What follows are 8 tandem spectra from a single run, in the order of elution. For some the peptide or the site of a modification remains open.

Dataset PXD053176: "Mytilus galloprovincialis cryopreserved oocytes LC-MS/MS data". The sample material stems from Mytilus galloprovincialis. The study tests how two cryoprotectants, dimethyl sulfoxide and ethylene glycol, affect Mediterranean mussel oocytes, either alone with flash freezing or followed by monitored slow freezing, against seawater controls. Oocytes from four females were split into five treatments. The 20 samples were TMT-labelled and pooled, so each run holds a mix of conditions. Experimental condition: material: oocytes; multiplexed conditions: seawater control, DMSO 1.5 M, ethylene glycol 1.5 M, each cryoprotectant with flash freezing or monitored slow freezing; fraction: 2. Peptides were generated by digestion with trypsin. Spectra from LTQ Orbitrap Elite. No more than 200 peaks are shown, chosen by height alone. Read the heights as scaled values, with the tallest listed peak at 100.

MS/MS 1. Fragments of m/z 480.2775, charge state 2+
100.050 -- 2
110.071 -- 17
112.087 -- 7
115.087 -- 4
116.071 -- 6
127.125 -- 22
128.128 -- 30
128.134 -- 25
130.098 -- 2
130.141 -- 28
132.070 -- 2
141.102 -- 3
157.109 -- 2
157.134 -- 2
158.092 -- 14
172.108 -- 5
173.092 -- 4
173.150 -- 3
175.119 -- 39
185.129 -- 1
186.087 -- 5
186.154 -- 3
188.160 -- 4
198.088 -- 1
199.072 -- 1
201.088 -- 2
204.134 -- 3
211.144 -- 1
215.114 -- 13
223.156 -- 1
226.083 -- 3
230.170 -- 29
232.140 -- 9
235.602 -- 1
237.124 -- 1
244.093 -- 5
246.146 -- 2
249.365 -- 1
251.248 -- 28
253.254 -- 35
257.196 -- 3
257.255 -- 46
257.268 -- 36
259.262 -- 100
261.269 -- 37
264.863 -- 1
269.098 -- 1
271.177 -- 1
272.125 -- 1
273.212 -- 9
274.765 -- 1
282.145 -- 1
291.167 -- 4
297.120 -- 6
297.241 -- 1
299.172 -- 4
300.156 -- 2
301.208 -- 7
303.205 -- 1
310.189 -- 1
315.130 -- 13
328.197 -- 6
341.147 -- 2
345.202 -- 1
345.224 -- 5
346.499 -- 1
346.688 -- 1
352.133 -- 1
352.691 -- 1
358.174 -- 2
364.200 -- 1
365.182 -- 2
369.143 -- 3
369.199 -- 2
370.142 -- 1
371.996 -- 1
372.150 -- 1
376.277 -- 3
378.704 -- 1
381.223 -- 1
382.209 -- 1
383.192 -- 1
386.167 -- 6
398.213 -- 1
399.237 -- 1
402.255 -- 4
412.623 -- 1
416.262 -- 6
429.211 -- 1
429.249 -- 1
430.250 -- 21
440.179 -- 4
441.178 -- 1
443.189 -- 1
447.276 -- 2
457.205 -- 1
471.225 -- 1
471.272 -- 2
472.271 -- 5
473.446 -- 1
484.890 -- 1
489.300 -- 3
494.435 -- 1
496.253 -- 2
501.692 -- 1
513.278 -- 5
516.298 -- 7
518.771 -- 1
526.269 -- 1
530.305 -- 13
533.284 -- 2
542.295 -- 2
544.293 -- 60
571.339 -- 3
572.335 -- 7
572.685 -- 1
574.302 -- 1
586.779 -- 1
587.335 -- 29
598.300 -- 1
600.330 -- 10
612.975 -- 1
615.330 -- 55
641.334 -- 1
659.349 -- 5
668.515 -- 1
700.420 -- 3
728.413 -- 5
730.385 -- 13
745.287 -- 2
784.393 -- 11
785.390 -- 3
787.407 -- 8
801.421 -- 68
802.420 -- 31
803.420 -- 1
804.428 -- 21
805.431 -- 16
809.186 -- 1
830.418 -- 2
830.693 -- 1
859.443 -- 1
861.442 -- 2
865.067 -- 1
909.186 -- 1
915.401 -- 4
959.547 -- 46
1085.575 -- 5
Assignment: [+229.1629]-AENAIGR [very high, 99%]
Chemical formula: C37[13C]4H71N12[15N]O13
Mass error: +0.6 ppm
Explained intensity: 44%
Specificity: one end was not made by the enzyme
Residues the ladder does not order: none
Peak labels: R-NH3 immonium = 112.087, reporter = 127.125, reporter = 128.128, reporter = 128.134, reporter = 130.141, y1-H2O = 157.109, y1-NH3 = 158.092, y1 = 175.119, y2-NH3 = 215.114, tag ion = 230.170, y2 = 232.140, a1 = 273.212, internal ENA-H2O = 297.120, internal NAI = 299.172, b1 = 301.208, internal ENA = 315.130, y3-NH3 = 328.197, y3 = 345.224, y4-NH3 = 399.237, a2 = 402.255, y4 = 416.262, b2 = 430.250, precursor-H2O++ = 471.272, y5-NH3 = 513.278, a3 = 516.298, y5 = 530.305, b3 = 544.293, a4 = 587.335, b4-NH3 = 598.300, b4 = 615.330, y6-H2O = 641.334, y6 = 659.349, a5 = 700.420, b5 = 728.413, precursor = 959.547

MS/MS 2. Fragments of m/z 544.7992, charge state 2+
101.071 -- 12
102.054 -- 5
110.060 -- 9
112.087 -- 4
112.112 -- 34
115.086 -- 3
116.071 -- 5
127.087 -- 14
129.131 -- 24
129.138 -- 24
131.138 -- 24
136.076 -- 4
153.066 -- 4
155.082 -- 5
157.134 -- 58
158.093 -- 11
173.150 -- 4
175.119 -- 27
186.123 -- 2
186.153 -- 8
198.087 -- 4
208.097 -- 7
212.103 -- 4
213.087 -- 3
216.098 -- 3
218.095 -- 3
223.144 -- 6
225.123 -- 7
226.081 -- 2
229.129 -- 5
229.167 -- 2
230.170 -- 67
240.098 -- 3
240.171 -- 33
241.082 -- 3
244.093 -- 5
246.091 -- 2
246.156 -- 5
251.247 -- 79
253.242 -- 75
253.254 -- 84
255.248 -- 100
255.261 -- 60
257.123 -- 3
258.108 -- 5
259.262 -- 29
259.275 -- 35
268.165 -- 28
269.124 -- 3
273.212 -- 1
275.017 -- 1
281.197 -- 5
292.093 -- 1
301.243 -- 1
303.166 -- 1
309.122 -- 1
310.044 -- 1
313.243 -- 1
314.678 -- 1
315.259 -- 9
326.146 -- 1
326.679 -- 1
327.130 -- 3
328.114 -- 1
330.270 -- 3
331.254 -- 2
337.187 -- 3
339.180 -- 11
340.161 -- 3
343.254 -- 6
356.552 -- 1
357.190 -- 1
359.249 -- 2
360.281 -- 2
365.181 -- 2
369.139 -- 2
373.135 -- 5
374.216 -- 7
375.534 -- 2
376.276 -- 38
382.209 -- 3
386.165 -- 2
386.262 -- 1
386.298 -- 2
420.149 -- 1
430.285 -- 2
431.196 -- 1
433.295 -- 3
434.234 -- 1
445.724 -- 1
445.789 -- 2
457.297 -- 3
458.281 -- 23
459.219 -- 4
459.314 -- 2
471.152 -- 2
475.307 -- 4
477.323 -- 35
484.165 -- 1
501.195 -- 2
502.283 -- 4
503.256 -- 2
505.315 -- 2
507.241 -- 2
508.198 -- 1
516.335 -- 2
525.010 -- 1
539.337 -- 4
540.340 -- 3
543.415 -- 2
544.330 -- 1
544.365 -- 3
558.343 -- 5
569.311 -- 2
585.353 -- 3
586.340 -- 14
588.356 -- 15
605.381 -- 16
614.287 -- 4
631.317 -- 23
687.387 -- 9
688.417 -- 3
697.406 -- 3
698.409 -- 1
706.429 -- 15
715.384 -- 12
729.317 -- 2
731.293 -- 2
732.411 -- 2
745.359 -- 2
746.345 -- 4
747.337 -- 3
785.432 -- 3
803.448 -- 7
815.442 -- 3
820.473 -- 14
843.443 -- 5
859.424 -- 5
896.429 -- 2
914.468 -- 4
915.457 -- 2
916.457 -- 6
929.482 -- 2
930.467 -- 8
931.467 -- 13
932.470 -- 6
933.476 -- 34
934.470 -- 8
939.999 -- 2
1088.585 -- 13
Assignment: [+229.1629]-LN[+0.9840]QEQAR [high, 90%]
Chemical formula: C42[13C]4H78N13[15N]O16
Mass error: +1.3 ppm
Explained intensity: 24%
Residues the ladder does not order: none
Peak labels: Q immonium = 101.071, E immonium = 102.054, R-NH3 immonium = 112.087, reporter = 129.131, reporter = 129.138, reporter = 131.138, y1-NH3 = 158.093, y1 = 175.119, y2-NH3 = 229.129, tag ion = 230.170, y2 = 246.156, a1 = 315.259, b1 = 343.254, y3-NH3 = 357.190, y3 = 374.216, a2 = 430.285, b2 = 458.281, y4 = 503.256, a3 = 558.343, b3-NH3 = 569.311, b3 = 586.340, y5-NH3 = 614.287, y5 = 631.317, a4 = 687.387, b4 = 715.384, y6-NH3 = 729.317, y6 = 746.345, a5 = 815.442, b5 = 843.443, precursor = 1088.585

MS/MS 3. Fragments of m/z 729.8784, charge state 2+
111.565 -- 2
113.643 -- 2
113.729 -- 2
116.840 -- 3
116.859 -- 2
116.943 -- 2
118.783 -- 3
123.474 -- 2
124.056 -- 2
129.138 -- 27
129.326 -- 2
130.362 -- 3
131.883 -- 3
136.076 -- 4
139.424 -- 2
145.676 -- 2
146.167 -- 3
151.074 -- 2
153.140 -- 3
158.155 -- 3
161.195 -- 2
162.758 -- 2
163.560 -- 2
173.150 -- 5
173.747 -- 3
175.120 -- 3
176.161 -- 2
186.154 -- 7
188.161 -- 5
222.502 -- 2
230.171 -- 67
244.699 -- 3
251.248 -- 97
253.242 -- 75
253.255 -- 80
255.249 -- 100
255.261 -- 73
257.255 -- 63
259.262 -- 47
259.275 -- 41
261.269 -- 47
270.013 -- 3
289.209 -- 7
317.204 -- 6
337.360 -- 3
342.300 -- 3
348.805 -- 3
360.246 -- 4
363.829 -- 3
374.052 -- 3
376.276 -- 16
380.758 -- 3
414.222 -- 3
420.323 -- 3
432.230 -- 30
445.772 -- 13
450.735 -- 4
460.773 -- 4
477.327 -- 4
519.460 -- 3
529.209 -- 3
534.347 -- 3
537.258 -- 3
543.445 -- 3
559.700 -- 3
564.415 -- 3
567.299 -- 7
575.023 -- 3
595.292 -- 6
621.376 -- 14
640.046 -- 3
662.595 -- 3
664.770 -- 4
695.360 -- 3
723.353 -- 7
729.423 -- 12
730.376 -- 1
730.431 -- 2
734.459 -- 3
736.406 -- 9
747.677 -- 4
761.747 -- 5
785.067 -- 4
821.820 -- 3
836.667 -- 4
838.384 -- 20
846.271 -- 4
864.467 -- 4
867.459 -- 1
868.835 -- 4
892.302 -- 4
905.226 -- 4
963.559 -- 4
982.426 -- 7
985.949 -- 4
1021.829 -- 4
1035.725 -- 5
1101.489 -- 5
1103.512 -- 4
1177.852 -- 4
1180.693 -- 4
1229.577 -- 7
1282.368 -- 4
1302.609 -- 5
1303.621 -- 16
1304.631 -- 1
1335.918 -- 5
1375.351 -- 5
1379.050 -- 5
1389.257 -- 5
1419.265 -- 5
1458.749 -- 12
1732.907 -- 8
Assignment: [+229.1629]-SDYQN[+0.9840]SGTK[+229.1629] [high, 90%]
Chemical formula: C56[13C]8H101N13[15N]2O23
Mass error: +1.3 ppm
Explained intensity: 21%
Residues the ladder does not order: none
Peak labels: reporter = 129.138, Y immonium = 136.076, tag ion = 230.171, a1 = 289.209, b1 = 317.204, y1 = 376.276, b2-H2O = 414.222, b2 = 432.230, y2 = 477.327, y3 = 534.347, a3 = 567.299, b3 = 595.292, y4 = 621.376, a4 = 695.360, b4 = 723.353, y5 = 736.406, b5 = 838.384, y6 = 864.467, b7 = 982.426, precursor = 1458.749

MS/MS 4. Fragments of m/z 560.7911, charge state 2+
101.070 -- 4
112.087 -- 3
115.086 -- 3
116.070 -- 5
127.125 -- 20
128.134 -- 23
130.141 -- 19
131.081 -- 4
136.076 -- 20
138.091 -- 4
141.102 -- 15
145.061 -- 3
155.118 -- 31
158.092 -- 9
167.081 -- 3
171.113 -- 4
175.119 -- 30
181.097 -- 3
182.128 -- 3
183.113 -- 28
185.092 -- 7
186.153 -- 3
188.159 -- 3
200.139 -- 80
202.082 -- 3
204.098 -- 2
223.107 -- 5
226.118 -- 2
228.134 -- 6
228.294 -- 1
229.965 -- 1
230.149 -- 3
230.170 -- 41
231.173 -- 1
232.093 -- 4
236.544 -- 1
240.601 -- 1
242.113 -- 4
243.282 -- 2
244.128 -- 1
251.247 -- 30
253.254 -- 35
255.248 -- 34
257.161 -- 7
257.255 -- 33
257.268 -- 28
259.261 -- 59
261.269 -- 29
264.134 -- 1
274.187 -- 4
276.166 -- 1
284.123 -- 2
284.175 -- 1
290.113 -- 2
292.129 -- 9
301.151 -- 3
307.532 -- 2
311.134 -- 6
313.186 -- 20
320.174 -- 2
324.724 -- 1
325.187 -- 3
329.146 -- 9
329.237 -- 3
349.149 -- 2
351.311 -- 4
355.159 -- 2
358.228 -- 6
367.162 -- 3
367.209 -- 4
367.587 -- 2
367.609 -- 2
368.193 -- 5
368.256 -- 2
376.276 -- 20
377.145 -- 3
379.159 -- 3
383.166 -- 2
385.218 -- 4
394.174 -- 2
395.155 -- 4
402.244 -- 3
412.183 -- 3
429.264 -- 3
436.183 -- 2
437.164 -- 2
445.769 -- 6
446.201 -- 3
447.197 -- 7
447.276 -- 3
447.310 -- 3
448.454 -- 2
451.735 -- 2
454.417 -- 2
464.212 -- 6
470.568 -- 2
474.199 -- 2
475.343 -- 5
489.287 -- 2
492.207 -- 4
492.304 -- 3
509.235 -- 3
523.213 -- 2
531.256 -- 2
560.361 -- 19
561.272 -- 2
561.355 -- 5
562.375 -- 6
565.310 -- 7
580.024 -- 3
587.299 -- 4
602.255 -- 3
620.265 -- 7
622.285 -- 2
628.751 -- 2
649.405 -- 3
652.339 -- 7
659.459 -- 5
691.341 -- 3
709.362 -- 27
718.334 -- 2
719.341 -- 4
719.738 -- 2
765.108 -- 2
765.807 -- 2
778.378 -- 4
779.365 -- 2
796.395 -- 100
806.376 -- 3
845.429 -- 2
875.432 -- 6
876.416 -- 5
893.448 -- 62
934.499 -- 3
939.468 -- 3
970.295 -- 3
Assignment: NLPSGSYQVR [very high, 99%]
Chemical formula: C48H77N15O16
Mass error: +0.3 ppm
Explained intensity: 42%
Residues the ladder does not order: N1-L2
Peak labels: Q immonium = 101.070, R-NH3 immonium = 112.087, reporter = 127.125, reporter = 128.134, reporter = 130.141, Y immonium = 136.076, y1-NH3 = 158.092, y1 = 175.119, a2 = 200.139, b2 = 228.134, internal SGS = 232.093, internal PSG = 242.113, y2-NH3 = 257.161, y2 = 274.187, b3 = 325.187, internal PSGS = 329.146, internal SYQ = 379.159, y3-NH3 = 385.218, internal SGSY = 395.155, y3 = 402.244, internal GSYQ = 436.183, internal PSGSY = 492.207, y4 = 565.310, internal PSGSYQ = 620.265, y5 = 652.339, a7 = 691.341, y6 = 709.362, b7 = 719.341, y7-H2O = 778.378, y7-NH3 = 779.365, y7 = 796.395, y8-H2O = 875.432, y8-NH3 = 876.416, y8 = 893.448

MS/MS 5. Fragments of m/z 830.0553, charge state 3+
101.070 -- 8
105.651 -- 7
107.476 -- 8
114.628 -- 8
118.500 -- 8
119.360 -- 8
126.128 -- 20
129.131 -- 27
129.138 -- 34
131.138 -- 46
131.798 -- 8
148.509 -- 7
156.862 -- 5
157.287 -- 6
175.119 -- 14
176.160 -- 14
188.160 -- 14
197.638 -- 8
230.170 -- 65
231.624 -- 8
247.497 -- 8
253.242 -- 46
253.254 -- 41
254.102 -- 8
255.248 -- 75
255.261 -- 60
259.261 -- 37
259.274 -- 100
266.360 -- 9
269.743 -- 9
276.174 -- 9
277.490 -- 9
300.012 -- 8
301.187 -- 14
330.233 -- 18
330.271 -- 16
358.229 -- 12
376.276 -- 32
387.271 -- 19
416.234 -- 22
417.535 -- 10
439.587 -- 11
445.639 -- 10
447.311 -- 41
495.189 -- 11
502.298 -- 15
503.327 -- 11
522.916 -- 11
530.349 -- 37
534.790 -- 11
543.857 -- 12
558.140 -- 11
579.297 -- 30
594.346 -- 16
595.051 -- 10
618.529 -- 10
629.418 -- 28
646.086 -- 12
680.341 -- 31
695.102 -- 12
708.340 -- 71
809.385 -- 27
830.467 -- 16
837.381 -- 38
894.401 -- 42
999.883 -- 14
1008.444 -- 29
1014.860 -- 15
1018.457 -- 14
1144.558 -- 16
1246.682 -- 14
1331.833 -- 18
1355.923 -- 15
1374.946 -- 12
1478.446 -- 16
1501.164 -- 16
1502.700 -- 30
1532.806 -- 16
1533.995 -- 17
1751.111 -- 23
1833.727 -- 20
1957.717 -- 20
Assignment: [+229.1629]-GEYEEGNQNNNADMVM[+15.9949]AK[+229.1629] [high, 95%]
Chemical formula: C96[13C]8H164N26[15N]2O38S2
Mass error: +1.2 ppm
Explained intensity: 38%
Residues the ladder does not order: G1-E2, Q8-V15
Peak labels: Q immonium = 101.070, reporter = 126.128, reporter = 129.131, reporter = 129.138, reporter = 131.138, tag ion = 230.170, y1 = 376.276, b2 = 416.234, y2 = 447.311, y3-CH4SO = 530.349, b3 = 579.297, y3 = 594.346, y4-CH4SO = 629.418, a4 = 680.341, b4 = 708.340, a5 = 809.385, b5 = 837.381, b6 = 894.401, b7 = 1008.444

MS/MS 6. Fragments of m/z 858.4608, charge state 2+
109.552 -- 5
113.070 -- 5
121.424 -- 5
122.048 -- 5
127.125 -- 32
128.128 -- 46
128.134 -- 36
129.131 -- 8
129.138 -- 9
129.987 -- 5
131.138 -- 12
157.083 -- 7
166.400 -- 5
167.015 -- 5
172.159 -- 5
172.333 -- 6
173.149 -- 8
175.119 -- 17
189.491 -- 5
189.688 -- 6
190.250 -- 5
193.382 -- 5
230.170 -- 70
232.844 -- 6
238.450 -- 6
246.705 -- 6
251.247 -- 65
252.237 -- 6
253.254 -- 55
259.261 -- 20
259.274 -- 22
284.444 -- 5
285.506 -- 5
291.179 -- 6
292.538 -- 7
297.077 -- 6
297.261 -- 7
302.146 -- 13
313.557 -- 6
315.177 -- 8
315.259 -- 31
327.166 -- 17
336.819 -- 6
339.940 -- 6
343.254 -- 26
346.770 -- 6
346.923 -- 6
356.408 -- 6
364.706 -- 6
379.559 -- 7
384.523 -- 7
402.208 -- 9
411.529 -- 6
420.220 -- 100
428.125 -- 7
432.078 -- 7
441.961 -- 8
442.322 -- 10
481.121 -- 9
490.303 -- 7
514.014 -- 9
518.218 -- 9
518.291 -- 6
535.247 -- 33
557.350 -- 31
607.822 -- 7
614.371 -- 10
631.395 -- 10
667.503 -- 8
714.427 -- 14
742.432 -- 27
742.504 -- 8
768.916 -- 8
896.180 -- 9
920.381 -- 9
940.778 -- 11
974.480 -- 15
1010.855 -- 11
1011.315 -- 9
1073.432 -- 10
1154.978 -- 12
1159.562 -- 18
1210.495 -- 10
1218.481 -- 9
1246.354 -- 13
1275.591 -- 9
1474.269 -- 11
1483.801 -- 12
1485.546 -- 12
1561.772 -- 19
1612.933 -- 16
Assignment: [+229.1629]-IVN[+0.9840]GQPTQIN[+0.9840]TSGR [very high, 99%]
Chemical formula: C69[13C]4H123N20[15N]O26
Mass error: +1.0 ppm
Explained intensity: 45%
Residues the ladder does not order: P6-I9, T11-G13
Peak labels: reporter = 127.125, reporter = 128.128, reporter = 128.134, reporter = 129.131, reporter = 129.138, reporter = 131.138, y1 = 175.119, tag ion = 230.170, y3-NH3 = 302.146, a1 = 315.259, internal QPT = 327.166, b1 = 343.254, y4-H2O = 402.208, y4 = 420.220, b2 = 442.322, y5-NH3 = 518.218, y5 = 535.247, b3 = 557.350, b4 = 614.371, b5 = 742.432, y11 = 1159.562

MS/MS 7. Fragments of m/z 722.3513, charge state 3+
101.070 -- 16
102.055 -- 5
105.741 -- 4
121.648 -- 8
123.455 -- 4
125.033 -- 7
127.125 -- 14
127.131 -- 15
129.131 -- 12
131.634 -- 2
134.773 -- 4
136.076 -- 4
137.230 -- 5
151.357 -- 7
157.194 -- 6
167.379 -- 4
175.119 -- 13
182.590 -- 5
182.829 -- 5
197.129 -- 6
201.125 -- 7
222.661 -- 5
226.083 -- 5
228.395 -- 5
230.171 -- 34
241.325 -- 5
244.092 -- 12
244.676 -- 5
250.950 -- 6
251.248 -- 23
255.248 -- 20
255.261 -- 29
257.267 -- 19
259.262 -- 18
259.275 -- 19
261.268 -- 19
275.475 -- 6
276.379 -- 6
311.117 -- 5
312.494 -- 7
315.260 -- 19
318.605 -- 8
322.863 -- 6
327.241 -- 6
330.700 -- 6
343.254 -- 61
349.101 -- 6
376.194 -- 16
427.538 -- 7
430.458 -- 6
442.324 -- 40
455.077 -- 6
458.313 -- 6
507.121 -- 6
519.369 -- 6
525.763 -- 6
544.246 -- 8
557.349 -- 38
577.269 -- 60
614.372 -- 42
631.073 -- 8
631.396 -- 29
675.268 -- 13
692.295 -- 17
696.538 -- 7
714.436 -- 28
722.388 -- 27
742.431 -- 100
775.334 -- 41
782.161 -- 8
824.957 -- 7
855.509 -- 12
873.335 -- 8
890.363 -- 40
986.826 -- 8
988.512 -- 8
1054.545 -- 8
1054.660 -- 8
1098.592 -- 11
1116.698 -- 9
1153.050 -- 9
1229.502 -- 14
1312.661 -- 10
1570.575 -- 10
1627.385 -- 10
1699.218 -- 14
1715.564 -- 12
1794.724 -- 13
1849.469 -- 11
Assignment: [+229.1629]-IVN[+0.9840]GQLQDIDM[+15.9949]N[+0.9840]SNSNR [high, 95%]
Chemical formula: C84[13C]4H146N25[15N]O35S
Mass error: +2.4 ppm
Explained intensity: 51%
Residues the ladder does not order: Q7-D8, I9-M11, S13-N14, S15-N16
Peak labels: Q immonium = 101.070, reporter = 127.125, reporter = 127.131, reporter = 129.131, y1 = 175.119, tag ion = 230.171, a1 = 315.260, b1 = 343.254, y3 = 376.194, b2 = 442.324, b3 = 557.349, y5 = 577.269, b4 = 614.372, y6-NH3 = 675.268, y6 = 692.295, a5 = 714.436, b5 = 742.431, y7-CH4SO = 775.334, b6 = 855.509, y8-CH4SO = 890.363, b8 = 1098.592

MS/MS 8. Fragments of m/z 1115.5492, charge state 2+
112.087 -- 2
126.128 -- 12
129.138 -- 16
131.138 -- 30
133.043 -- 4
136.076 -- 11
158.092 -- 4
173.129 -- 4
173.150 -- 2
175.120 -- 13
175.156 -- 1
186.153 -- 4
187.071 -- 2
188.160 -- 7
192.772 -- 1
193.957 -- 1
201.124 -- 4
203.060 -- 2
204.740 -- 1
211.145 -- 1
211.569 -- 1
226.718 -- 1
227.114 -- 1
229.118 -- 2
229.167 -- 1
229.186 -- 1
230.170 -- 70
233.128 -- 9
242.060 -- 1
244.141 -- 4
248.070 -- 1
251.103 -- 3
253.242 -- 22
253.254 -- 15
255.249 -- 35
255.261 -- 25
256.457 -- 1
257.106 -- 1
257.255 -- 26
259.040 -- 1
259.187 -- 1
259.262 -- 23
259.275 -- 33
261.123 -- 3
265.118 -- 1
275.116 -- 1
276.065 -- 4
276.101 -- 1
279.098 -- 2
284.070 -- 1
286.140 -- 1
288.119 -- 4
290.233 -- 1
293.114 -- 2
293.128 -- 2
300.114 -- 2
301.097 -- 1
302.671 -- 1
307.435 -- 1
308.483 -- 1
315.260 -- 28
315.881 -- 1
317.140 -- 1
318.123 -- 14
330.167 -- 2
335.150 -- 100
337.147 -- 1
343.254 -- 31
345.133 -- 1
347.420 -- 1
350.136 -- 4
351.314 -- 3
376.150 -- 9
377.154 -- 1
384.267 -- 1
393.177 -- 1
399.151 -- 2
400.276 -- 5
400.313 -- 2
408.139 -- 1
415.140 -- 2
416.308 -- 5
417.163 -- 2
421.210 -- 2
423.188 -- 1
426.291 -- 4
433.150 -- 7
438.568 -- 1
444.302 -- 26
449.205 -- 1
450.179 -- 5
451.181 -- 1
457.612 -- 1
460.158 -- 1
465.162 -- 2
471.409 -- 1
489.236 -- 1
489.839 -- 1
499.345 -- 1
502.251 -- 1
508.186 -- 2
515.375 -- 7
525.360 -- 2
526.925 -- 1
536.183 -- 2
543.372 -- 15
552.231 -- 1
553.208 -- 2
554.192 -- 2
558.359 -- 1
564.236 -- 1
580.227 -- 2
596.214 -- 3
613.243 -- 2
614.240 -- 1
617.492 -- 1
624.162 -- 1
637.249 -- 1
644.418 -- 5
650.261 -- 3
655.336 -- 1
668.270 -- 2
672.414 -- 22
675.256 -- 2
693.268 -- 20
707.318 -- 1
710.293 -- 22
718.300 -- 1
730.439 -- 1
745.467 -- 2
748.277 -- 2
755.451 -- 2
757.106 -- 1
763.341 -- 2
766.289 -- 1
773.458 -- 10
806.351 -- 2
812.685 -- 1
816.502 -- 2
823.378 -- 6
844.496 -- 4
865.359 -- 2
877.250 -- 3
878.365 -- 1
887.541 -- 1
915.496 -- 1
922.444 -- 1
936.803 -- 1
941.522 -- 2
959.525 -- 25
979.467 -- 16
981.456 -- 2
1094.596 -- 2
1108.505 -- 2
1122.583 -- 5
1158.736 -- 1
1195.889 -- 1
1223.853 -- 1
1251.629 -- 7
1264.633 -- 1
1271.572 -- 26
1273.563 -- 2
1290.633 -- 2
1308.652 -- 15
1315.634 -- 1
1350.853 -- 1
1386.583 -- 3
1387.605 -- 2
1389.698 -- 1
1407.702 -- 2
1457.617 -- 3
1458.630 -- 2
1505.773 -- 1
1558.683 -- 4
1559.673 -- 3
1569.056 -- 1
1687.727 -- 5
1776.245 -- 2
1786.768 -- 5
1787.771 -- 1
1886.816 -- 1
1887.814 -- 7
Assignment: not identified